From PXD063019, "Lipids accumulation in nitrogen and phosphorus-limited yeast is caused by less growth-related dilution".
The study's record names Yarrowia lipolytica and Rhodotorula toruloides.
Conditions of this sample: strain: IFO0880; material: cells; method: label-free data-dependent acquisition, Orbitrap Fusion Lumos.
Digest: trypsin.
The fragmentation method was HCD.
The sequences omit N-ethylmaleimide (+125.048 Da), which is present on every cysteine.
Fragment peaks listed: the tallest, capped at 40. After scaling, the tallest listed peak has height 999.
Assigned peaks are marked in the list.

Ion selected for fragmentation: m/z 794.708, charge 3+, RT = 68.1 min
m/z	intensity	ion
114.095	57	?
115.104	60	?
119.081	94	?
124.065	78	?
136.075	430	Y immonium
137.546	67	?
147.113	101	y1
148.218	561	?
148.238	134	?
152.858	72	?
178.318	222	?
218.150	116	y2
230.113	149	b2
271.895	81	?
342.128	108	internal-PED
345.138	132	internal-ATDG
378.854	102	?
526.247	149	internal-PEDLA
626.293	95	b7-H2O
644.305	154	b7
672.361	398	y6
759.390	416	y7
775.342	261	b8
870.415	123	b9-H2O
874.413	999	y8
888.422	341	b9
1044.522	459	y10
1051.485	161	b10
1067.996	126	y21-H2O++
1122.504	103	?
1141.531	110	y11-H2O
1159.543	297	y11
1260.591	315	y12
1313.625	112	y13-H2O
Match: TQGASQAMLYATDGIDSPEDLAK 0.99
Backbone bonds with an ion: 13 of 22
Observed mass: 2381.102 Da